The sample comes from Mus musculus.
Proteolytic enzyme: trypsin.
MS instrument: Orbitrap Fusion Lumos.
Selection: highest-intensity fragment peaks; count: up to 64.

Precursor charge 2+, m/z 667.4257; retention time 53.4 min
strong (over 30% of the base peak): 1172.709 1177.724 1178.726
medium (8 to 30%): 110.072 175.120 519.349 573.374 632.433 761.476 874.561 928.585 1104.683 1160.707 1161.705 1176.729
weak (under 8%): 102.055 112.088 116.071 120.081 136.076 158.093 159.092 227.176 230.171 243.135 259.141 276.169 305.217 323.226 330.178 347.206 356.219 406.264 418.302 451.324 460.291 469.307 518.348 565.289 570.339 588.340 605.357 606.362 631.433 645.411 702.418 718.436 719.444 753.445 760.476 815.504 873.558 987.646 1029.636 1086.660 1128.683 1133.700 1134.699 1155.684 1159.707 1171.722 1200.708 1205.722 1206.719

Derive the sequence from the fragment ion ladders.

With m/z 667.4257 and charge 2+, the precursor has a neutral mass of 1332.837 Da.

y series, read from the C-terminus, starting from water plus a proton (19.018):
y1 175.120: +156.102 = R
y2 276.169: +101.049 = T
y3 347.206: +71.037 = A
y4 460.291: +113.085 = L/I
y5 573.374: +113.083 = L/I
y6 702.418: +129.044 = E
y7 815.504: +113.086 = L/I
y8 928.585: +113.081 = L/I
Step from the last y ion to MH+: 405.26 = T with the terminal +304.21

b series (read from the N-terminus; start 1.007, a proton):
b1 406.264: +405.257 = T with the terminal +304.21
b2 519.349: +113.085 = L/I
b3 632.433: +113.084 = L/I
b4 761.476: +129.043 = E
b5 874.561: +113.085 = L/I
b6 987.646: +113.085 = L/I
Difference between MH+ less water and the last b ion: 328.19 = a stretch of undetermined residues

matched_peptide = (tmtpro)-TLIEILATR; calculated_mass = 1332.830 Da. The steps do not tell L from I, so the letters chosen there are not shown by the ladders.

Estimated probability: 0.99
Labelled peaks: 175.120 -> y1, 276.169 -> y2, 347.206 -> y3, 460.291 -> y4, 573.374 -> y5, 702.418 -> y6, 815.504 -> y7, 928.585 -> y8, 406.264 -> b1, 519.349 -> b2, 632.433 -> b3, 761.476 -> b4, 874.561 -> b5, 987.646 -> b6, 158.093 -> y1-NH3, 259.141 -> y2-NH3, 330.178 -> y3-NH3, 356.219 -> internal-LIE, 469.307 -> internal-LIEI, 102.055 -> immonium E, 112.088 -> immonium R-NH3, 305.217 -> tag ion